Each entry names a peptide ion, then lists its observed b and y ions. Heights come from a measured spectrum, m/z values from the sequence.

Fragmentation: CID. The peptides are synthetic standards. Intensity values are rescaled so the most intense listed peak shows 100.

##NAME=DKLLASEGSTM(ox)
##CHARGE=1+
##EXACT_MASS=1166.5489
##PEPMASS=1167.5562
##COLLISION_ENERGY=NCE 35
m/z (Th),relative abundance,label
357.21,2,b3
411.15,3,y4
470.30,5,b4
540.20,6,y5
541.33,28,b5
627.23,29,y6
628.37,23,b6
698.27,24,y7
757.41,67,b7
811.35,18,y8
814.43,32,b8
901.46,59,b9
924.43,15,y9
1002.51,100,b10
1052.53,66,y10

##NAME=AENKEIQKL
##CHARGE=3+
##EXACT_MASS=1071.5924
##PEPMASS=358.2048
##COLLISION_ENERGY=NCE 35
m/z (Th),relative abundance,label
201.09,14,b2
251.17,2,y4²⁺
260.20,2,y2
286.64,5,b5²⁺
343.18,4,b6²⁺
379.74,3,y6²⁺
388.26,7,y3
436.76,100,y7²⁺
471.26,1,b8²⁺
501.34,25,y4
572.27,4,b5

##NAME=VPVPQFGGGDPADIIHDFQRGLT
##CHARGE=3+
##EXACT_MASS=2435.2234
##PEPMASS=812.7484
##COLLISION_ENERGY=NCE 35
m/z (Th),relative abundance,label
290.17,1,y3
296.20,8,b3
361.20,2,y6²⁺
418.72,3,y7²⁺
446.27,2,y4
487.25,9,y8²⁺
521.31,1,b5
543.79,5,y9²⁺
574.33,8,y5
600.33,13,y10²⁺
657.84,8,y11²⁺
668.38,13,b6
693.36,15,y12²⁺
721.40,38,y6
725.40,13,b7
741.89,100,y13²⁺
782.42,21,b8
799.40,3,y14²⁺
800.91,22,b16²⁺
827.91,4,y15²⁺
836.43,33,y7
839.44,2,b9
856.42,9,y16²⁺
858.42,31,b17²⁺
884.93,23,y17²⁺
931.96,7,b18²⁺
954.47,44,b10
958.47,40,y18²⁺
973.48,26,y8
995.99,3,b19²⁺
1022.50,7,y19²⁺
1071.02,79,y20²⁺
1074.04,3,b20²⁺
1086.57,8,y9
1102.55,11,b21²⁺
1120.56,10,y21²⁺
1122.56,1,b12
1159.09,10,b22²⁺
1199.65,3,y10
1237.58,15,b13
1350.67,5,b14
1463.75,3,b15
1482.77,4,y13

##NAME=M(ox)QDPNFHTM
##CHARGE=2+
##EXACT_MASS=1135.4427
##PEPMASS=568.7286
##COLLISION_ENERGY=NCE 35
m/z (Th),relative abundance,label
251.11,12,y2
276.10,38,b2
373.67,10,y6²⁺
388.16,20,y3
391.13,55,b3
431.18,8,y7²⁺
443.68,12,b7²⁺
488.18,10,b4
494.20,70,b8²⁺
495.21,45,y8²⁺
535.23,20,y4
602.22,2,b5
649.28,8,y5
746.33,100,y6
749.29,15,b6
861.36,60,y7
886.35,12,b7
989.41,5,y8

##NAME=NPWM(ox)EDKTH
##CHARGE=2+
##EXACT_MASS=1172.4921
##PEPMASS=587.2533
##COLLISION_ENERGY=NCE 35
m/z (Th),relative abundance,label
212.10,3,b2
250.63,3,y4²⁺
257.12,8,y2
385.22,30,y3
398.18,17,b3
459.19,2,b7²⁺
481.71,100,y7²⁺
500.25,8,y4
509.72,6,b8²⁺
530.23,98,y8²⁺
545.22,6,b4
629.29,12,y5
674.26,5,b5
776.32,26,y6
789.29,20,b6
917.38,11,b7
962.40,12,y7
1018.43,18,b8

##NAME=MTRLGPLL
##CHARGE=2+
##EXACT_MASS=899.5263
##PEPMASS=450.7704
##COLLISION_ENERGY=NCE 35
m/z (Th),relative abundance,label
132.10,6,y1
233.10,6,b2
245.19,4,y2
328.68,5,b6²⁺
334.73,2,y6²⁺
342.24,25,y3
385.22,100,b7²⁺
389.20,16,b3
399.26,10,y4
502.28,11,b4
512.34,13,y5
559.30,31,b5
656.35,5,b6
668.45,25,y6
769.44,76,b7